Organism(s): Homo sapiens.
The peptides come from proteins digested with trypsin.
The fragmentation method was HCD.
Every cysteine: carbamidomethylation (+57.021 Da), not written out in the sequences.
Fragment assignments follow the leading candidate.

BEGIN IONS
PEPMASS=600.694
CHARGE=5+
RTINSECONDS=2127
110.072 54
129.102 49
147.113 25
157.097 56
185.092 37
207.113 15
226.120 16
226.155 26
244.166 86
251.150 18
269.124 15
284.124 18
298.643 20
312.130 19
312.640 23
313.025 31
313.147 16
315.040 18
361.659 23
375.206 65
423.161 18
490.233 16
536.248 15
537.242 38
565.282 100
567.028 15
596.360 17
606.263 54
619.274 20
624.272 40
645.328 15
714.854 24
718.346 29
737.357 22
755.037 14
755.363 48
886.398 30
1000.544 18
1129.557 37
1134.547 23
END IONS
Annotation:
m/z 147.113: y1 +K
m/z 244.166: y2 +P
m/z 375.206: y3 +M
m/z 490.233: y4 +D
m/z 619.274: y5 +E
m/z 718.346: y6 +V
m/z 1129.557: y10
m/z 565.282: y10++
m/z 714.854: y13++ +GLE
m/z 755.037: y21+++
m/z 185.092: b2 +SP
m/z 313.147: b3 +Q
m/z 624.272: b6 +SSH
m/z 312.640: b6++
m/z 737.357: b7 +L
m/z 129.102: y1-H2O
m/z 226.155: y2-H2O
m/z 606.263: b6-H2O
m/z 157.097: a2
m/z 226.120: internal PQ
m/z 251.150: internal HL
m/z 284.124: internal EPG
m/z 312.130: internal SSH
m/z 537.242: internal PQSSH
m/z 110.072: immonium H
Likeliest peptide: SPQSSHLPSSSPEHLGLEPGEKVEDMPK
Confidence in the match: 0.90
Not ruled out: none found
PTMs: none; Theoretical neutral mass: 2998.4342 Da; Bond coverage: 12 of 27; Protein: Interleukin-4 receptor subunit alpha (IL4R, P24394); Residues: 664-691; Precursor neutral mass: 2998.434 Da